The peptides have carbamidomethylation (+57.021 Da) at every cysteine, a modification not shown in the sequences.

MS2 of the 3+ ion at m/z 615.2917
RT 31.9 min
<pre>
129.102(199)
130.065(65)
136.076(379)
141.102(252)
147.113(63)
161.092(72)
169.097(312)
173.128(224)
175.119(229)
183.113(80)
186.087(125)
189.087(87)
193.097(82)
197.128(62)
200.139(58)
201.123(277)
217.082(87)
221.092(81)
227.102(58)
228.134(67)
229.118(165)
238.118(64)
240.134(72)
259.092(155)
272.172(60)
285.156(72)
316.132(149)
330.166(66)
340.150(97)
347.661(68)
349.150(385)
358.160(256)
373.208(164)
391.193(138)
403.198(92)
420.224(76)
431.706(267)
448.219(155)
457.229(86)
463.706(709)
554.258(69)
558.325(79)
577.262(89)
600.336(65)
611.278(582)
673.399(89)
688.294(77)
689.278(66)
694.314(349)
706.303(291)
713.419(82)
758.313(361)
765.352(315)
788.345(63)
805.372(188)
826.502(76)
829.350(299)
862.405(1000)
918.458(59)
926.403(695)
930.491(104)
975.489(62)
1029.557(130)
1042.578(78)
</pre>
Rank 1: YGQVEEVLPAM[+15.9949]GYSER, high, 99%
Precursor error: +4.0 ppm | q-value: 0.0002 | Protein match: CobW/HypB/UreG nucleotide-binding domain-containing protein (COPRO5265_1089, B5Y9F3) | Organism: Coprothermobacter proteolyticus
Peak assignments:
- Imm-Y, 136.076
- internal PA-CO, 141.102
- internal PA, 169.097
- y(1), 175.119
- internal GQ, 186.087
- internal SE-CO, 189.087
- a(2), 193.097
- internal QV-CO, 200.139
- internal VE-CO, 201.123
- internal SE, 217.082
- b(2), 221.092
- internal QV, 228.134
- internal VE, 229.118
- internal EE, 259.092
- internal GQV, 285.156
- internal PAM[+15.9949], 316.132
- internal VEE-H2O, 340.150
- b(3), 349.150
- internal VEE, 358.160
- y(3), 391.193
- a(4), 420.224
- y(8)-CH4SO²⁺, 431.706
- b(4), 448.219
- internal VEEV, 457.229
- y(8)²⁺, 463.706
- y(4), 554.258
- b(5), 577.262
- y(5), 611.278
- b(6)-H2O, 688.294
- b(6)-NH3, 689.278
- y(6)-CH4SO, 694.314
- b(6), 706.303
- y(6), 758.313
- y(7)-CH4SO, 765.352
- b(7)-NH3, 788.345
- b(7), 805.372
- y(7), 829.350
- y(8)-CH4SO, 862.405
- b(8), 918.458
- y(8), 926.403
- y(9)-CH4SO, 975.489

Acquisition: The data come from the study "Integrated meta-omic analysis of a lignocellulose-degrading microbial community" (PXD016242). The sample: organism: SEM1b microbial consortium (Ruminiclostridium thermocellum, Coprothermobacter proteolyticus, Methanothermobacter thermautotrophicus and others); material: cells from culture; medium: spruce cellulose medium; time: 23 h. Enzymatic digestion was performed using trypsin. Note that the data were acquired on Q Exactive with HCD fragmentation.